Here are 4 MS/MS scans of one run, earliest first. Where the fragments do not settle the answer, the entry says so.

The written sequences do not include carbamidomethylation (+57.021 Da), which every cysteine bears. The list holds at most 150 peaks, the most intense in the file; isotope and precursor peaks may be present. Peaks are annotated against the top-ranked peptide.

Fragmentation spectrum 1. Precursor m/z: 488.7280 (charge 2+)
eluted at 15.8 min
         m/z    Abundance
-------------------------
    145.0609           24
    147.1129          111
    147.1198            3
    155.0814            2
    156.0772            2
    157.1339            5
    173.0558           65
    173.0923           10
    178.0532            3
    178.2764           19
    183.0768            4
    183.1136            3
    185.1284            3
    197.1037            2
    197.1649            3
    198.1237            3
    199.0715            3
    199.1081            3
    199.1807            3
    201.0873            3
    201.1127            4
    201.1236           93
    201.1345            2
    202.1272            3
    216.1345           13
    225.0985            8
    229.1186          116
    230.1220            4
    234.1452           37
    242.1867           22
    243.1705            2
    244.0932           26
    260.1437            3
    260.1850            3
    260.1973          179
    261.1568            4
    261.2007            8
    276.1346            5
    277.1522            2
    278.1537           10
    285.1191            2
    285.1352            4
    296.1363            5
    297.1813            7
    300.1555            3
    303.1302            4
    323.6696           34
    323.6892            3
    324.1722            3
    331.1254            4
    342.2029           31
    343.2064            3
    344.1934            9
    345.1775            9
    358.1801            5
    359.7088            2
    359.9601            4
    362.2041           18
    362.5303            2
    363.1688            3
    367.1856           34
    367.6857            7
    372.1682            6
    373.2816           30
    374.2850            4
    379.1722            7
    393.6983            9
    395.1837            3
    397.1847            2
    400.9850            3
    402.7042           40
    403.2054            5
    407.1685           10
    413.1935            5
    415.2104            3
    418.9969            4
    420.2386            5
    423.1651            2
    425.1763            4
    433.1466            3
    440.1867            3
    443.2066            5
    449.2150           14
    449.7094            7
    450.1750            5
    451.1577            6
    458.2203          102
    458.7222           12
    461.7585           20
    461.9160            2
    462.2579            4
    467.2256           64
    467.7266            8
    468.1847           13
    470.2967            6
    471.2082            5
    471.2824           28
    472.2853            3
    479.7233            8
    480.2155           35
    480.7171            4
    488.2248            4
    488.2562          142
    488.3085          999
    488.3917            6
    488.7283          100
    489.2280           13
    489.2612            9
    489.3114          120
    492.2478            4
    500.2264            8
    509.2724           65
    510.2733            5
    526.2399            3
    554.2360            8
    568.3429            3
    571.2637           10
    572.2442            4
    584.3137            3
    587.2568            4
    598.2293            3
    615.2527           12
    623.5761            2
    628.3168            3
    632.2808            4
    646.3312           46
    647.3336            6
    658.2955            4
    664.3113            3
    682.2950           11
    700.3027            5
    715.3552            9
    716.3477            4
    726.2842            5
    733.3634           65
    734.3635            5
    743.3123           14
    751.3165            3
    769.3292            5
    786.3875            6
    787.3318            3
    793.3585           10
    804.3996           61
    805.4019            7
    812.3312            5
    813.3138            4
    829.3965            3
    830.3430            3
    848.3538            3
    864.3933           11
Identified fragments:
147.1129	y1 +K
234.1452	y2 +S
362.2041	y3 +Q
509.2724	y4 +F
646.3312	y5 +H
323.6696	y5 2+
733.3634	y6 +S
367.1856	y6 2+
804.3996	y7 +A
402.7042	y7 2+
173.0558	b1 +[Carbamyl]-E
244.0932	b2 +A
331.1254	b3 +S
468.1847	b4 +H
615.2527	b5 +F
743.3123	b6 +Q
830.3430	b7 +S
216.1345	y2-H2O
344.1934	y3-H2O
345.1775	y3-NH3
492.2478	y4-NH3
628.3168	y5-H2O
715.3552	y6-H2O
358.1801	y6-H2O 2+
786.3875	y7-H2O
393.6983	y7-H2O 2+
450.1750	b4-H2O
726.2842	b6-NH3
812.3312	b7-H2O
813.3138	b7-NH3
145.0609	a1
303.1302	a3
440.1867	a4
587.2568	a5
479.7233	prec-H2O 2+
480.2155	prec-NH3 2+
488.7283	prec 2+
197.1037	SH-CO internal
225.0985	SH internal
276.1346	FQ internal
285.1352	HF internal
296.1363	ASH internal
363.1688	FQS internal
372.1682	SHF internal
413.1935	HFQ internal
443.2066	ASHF internal
500.2264	SHFQ internal
324.1722	y5 2+ 13C
367.6857	y6 2+ 13C
403.2054	y7 2+ 13C
480.7171	prec-NH3 2+ 13C
489.2280	prec 2+ 13C
510.2733	y4 13C
647.3336	y5 13C
734.3635	y6 13C
805.4019	y7 13C
Potential peptides: {"[Carbamyl]-EASHFQSK": "90%"}
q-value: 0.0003
Protein match: Proline-rich protein 11 (PRR11, Q96HE9)
Protein positions: 23-30
Species: Homo sapiens

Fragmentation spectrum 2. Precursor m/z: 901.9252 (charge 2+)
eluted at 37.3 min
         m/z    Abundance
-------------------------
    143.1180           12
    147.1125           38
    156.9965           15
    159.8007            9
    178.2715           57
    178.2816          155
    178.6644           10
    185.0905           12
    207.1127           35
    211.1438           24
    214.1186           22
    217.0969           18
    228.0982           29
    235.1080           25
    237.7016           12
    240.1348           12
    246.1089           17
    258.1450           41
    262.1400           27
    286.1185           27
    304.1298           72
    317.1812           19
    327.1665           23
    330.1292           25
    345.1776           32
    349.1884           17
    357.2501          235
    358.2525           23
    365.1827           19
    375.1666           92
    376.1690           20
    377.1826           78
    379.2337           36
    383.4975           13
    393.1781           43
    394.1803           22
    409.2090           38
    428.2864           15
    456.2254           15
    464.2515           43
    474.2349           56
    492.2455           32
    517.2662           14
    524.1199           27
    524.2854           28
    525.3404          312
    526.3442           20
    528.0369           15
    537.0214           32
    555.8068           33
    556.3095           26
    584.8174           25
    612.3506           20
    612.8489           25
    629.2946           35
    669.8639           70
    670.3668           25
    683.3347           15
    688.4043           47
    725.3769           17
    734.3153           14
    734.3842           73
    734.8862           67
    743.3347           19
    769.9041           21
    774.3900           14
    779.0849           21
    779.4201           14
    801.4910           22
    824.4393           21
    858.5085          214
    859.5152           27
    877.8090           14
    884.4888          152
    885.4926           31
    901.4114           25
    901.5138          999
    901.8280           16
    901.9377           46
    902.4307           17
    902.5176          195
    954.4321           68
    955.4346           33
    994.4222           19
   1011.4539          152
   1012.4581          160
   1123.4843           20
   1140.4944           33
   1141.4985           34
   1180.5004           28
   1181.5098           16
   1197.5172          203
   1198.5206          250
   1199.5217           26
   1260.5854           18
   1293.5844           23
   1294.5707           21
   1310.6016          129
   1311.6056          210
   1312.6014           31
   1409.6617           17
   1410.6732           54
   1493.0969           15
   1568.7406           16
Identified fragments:
147.1125	y1 +K
262.1400	y2 +D
409.2090	y3 +F
629.2946	y5 +GY
743.3347	y6 +N
954.4321	y8 +PN
1011.4539	y9 +G
1140.4944	y10 +E
1197.5172	y11 +G
1310.6016	y12 +L
1409.6617	y13 +V
235.1080	b2 +FS
393.1781	b4 +SA
492.2455	b5 +V
994.4222	y9-NH3
1180.5004	y11-NH3
1293.5844	y12-NH3
217.0969	b2-H2O
304.1298	b3-H2O
375.1666	b4-H2O
474.2349	b5-H2O
207.1127	a2
365.1827	a4
464.2515	a5
228.0982	SSA-H2O internal
240.1348	SAV-H2O internal
246.1089	SSA internal
258.1450	SAV internal
345.1776	SSAV internal
376.1690	b4-H2O 13C
394.1803	b4 13C
955.4346	y8 13C
1012.4581	y9 13C
1141.4985	y10 13C
1181.5098	y11-NH3 13C
1198.5206	y11 13C
1199.5217	y11 13C2
1311.6056	y12 13C
1312.6014	y12 13C2
1410.6732	y13 13C
Potential peptides: {"FSSAVLGEGPNNGYFDK at M+1": "99%"}
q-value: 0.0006
Protein match: F-box/LRR-repeat protein 4 (FBXL4, Q9UKA2)
Protein positions: 266-282
Species: Homo sapiens

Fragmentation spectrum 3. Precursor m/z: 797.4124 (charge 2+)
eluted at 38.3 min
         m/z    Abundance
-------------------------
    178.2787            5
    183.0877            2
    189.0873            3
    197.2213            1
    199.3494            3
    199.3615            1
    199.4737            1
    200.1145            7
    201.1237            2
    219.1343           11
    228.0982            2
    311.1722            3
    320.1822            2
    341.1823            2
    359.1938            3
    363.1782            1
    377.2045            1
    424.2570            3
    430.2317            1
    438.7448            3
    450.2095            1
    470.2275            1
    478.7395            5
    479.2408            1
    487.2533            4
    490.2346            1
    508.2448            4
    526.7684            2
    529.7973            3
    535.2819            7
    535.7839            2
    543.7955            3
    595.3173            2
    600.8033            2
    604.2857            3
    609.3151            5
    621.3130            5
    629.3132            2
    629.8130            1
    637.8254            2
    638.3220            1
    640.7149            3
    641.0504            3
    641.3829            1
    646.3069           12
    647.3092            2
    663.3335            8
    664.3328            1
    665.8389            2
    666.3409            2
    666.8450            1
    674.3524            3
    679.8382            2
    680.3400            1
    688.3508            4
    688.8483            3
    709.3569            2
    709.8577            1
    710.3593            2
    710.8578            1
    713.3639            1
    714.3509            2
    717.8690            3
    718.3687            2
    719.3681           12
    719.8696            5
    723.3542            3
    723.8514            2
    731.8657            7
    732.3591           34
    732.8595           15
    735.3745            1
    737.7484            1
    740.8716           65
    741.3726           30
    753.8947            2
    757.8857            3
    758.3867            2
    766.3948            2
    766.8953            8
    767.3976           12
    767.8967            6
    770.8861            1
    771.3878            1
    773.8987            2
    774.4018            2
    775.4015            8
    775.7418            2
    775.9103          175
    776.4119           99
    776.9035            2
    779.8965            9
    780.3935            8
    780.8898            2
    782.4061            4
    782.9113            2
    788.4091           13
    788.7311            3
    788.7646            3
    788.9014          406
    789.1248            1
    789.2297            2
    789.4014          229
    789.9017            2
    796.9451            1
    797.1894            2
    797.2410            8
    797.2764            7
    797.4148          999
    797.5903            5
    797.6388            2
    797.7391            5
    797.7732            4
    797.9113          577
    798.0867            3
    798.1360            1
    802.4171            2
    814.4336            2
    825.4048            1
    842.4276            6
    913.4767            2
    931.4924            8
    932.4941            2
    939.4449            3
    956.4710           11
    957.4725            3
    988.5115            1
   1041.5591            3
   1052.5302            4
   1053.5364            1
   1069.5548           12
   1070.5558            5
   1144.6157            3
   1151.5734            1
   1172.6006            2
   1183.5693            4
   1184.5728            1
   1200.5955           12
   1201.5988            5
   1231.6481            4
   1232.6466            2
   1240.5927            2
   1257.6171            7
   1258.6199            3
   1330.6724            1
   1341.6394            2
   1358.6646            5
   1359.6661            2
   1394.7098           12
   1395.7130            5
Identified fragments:
219.1343	y2 +SL
320.1822	y3 +T
377.2045	y4 +G
508.2448	y5 +M
735.3745	y7 +NL
931.4924	y9 +PV
1144.6157	y11 +GR
1231.6481	y12 +S
1394.7098	y13 +Y
200.1145	b1 +[Carbamyl]-R
363.1782	b2 +Y
450.2095	b3 +S
663.3335	b5 +GR
430.2317	b7 2+ +PV
487.2533	b8 2+ +N
543.7955	b9 2+ +L
609.3151	b10 2+ +M
637.8254	b11 2+ +G
688.3508	b12 2+ +T
731.8657	b13 2+ +S
201.1237	y2-H2O
359.1938	y4-H2O
490.2346	y5-H2O
913.4767	y9-H2O
646.3069	b5-NH3
842.4276	b7-NH3
956.4710	b8-NH3
478.7395	b8-NH3 2+
1069.5548	b9-NH3
535.2819	b9-NH3 2+
1200.5955	b10-NH3
600.8033	b10-NH3 2+
1257.6171	b11-NH3
629.3132	b11-NH3 2+
1358.6646	b12-NH3
679.8382	b12-NH3 2+
723.3542	b13-NH3 2+
788.4091	prec-H2O 2+
788.9014	prec-NH3 2+
797.4148	prec 2+
189.0873	TS internal
311.1722	PVN internal
424.2570	PVNL internal
479.2408	b8-NH3 2+ 13C
535.7839	b9-NH3 2+ 13C
629.8130	b11-NH3 2+ 13C
638.3220	b11 2+ 13C
647.3092	b5-NH3 13C
664.3328	b5 13C
680.3400	b12-NH3 2+ 13C
688.8483	b12 2+ 13C
723.8514	b13-NH3 2+ 13C
789.4014	prec-NH3 2+ 13C
789.9017	prec-NH3 2+ 13C2
932.4941	y9 13C
957.4725	b8-NH3 13C
1070.5558	b9-NH3 13C
1201.5988	b10-NH3 13C
1232.6466	y12 13C
1258.6199	b11-NH3 13C
1359.6661	b12-NH3 13C
1395.7130	y13 13C
Potential peptides: {"[Carbamyl]-RYSGRPVNLMGTSL": "35%", "none of these": "65%"}

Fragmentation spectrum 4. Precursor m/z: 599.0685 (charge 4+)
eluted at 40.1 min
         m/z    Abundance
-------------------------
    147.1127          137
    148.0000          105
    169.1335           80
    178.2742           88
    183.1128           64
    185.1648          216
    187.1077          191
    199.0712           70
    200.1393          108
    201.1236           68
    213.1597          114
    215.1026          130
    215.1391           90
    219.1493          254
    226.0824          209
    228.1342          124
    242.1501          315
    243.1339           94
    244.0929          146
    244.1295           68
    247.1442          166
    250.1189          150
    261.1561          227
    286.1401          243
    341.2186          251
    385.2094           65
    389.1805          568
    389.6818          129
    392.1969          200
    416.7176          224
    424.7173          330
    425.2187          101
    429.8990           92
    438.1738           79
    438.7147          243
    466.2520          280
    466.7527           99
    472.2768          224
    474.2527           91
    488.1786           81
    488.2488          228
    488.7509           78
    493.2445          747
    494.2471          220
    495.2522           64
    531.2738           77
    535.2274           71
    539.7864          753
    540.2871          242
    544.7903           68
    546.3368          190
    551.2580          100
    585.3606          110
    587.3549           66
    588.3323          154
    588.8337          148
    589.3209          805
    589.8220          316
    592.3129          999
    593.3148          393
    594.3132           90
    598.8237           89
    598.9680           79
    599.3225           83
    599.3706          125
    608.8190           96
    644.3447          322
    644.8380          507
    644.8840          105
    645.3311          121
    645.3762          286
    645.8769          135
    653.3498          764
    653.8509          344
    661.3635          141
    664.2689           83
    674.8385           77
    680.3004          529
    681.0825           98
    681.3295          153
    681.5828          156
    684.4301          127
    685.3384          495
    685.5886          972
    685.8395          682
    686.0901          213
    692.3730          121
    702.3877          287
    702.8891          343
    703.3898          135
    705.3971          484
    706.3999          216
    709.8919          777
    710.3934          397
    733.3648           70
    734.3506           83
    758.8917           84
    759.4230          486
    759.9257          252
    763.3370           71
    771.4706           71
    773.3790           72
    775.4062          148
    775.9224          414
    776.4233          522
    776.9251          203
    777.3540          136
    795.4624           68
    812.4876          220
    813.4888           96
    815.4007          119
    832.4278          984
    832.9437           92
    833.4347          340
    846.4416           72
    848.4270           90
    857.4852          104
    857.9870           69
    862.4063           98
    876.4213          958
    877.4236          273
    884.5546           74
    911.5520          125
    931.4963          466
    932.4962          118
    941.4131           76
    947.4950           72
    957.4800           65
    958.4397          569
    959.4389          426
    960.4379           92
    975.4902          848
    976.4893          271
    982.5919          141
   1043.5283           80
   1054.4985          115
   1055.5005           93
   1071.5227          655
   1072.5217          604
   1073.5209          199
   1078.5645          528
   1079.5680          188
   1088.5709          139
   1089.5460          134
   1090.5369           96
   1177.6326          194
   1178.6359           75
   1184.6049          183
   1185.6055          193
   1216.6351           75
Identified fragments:
147.1127	y1 +K
546.3368	y5
661.3635	y6 +D
775.4062	y7 +N
832.4278	y8 +G
416.7176	y8 2+
931.4963	y9 +V
466.2520	y9 2+
1078.5645	y10 +F
539.7864	y10 2+
1177.6326	y11 +V
589.3209	y11 2+
653.3498	y12 2+ +Q
709.8919	y13 2+ +L
759.4230	y14 2+ +V
857.4852	y16 2+ +PV
243.1339	b2 +LE
551.2580	b5 +GHN
680.3004	b6 +E
777.3540	b7 +P
389.1805	b7 2+
876.4213	b8 +V
438.7147	b8 2+
975.4902	b9 +V
488.2488	b9 2+
1088.5709	b10 +L
544.7903	b10 2+
1216.6351	b11 +Q
608.8190	b11 2+
815.4007	y8-NH3
531.2738	y10-NH3 2+
644.8380	y12-NH3 2+
957.4800	b9-H2O
215.1391	a2
848.4270	a8
947.4950	a9
185.1648	VL-CO internal
200.1393	QV-CO internal
213.1597	VL internal
219.1493	VF-CO internal
226.0824	NE-H2O internal
228.1342	QV internal
242.1501	LQ internal
244.0929	NE internal
247.1442	VF internal
341.2186	VLQ internal
438.1738	EGHN internal
389.6818	b7 2+ 13C
466.7527	y9 2+ 13C
488.7509	b9 2+ 13C
540.2871	y10 2+ 13C
589.8220	y11 2+ 13C
653.8509	y12 2+ 13C
710.3934	y13 2+ 13C
759.9257	y14 2+ 13C
833.4347	y8 13C
857.9870	y16 2+ 13C
877.4236	b8 13C
932.4962	y9 13C
976.4893	b9 13C
1079.5680	y10 13C
1178.6359	y11 13C
Potential peptides: {"LEGHNEPVVLQVFVGNDSGRVK": "99%"}
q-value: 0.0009

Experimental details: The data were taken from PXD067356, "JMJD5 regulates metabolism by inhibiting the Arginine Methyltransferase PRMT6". The study covers Homo sapiens and Mus musculus. PAC digest on HILIC beads (KingFisher) with trypsin; nanoLC on 25 cm Aurora C18 column, 70 min gradient; Orbitrap Fusion Lumos, DIA mode (45 windows). Recorded for this sample: genotype: JMJD5 wild type. Protein cleavage by trypsin. Instrument used: Orbitrap Fusion Lumos. Fragmentation used: HCD.